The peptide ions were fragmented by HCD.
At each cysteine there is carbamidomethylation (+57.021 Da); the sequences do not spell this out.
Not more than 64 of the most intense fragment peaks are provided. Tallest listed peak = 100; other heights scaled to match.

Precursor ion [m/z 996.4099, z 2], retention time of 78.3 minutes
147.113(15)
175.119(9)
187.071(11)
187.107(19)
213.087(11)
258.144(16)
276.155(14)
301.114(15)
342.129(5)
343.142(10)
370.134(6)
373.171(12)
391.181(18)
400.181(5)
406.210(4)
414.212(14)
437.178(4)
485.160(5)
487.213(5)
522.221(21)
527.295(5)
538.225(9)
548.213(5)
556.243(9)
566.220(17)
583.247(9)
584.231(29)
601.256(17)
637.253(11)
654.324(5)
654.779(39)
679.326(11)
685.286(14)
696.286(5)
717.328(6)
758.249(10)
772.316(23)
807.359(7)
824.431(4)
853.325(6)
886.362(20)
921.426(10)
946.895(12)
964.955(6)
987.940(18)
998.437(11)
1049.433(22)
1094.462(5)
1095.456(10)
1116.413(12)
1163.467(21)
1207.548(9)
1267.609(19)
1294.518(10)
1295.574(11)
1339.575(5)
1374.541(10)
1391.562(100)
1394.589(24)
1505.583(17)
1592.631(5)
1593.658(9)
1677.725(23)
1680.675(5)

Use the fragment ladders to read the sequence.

The precursor at m/z 996.4099, charge 2+, has a neutral mass of 1990.805 Da.

Beginning at water plus a proton (19.018), read the y ions from the C-terminus:
y1 147.113: +128.095 = K
y2 276.155: +129.042 = E
y3 391.181: +115.026 = D
y4 522.221: +131.040 = M
y5 685.286: +163.065 = Y
y6 772.316: +87.030 = S
y7 886.362: +114.046 = N
y8 1049.433: +163.071 = Y
y9 1163.467: +114.034 = N
y10 1294.518: +131.051 = M
y11 1391.562: +97.044 = P
y13 1592.631: +201.069 = maybe N + S; order not shown
Difference between MH+ and the last y ion: 399.18 = residues not identified by this step

We read the b series from the N-terminus, starting from a proton (1.007):
b 400.181: +399.174 = residues not identified by this step
b 487.213: +87.032 = S
b 601.256: +114.043 = N

Putting the steps together: [gap 399.174]SNPMNYNSYMDEK. This is not a full sequence.

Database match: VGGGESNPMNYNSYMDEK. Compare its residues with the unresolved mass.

The gap of 399.174 is VGGGE, calculated 399.175.
Total: 1990.804 Da calculated, 1990.805 Da from the precursor.

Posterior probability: 0.99
Annotation: 147.113 (y1) | 187.071 (internal GE) | 258.144 (y2-H2O) | 276.155 (y2) | 301.114 (internal GGGE) | 343.142 (internal NPM) | 373.171 (y3-H2O) | 391.181 (y3) | 400.181 (b5) | 487.213 (b6) | 522.221 (y4) | 583.247 (b7-H2O) | 584.231 (b7-NH3) | 601.256 (b7) | 685.286 (y5) | 696.286 (y11++) | 772.316 (y6) | 886.362 (y7) | 1049.433 (y8) | 1163.467 (y9) | 1294.518 (y10) | 1374.541 (y11-NH3) | 1391.562 (y11) | 1592.631 (y13)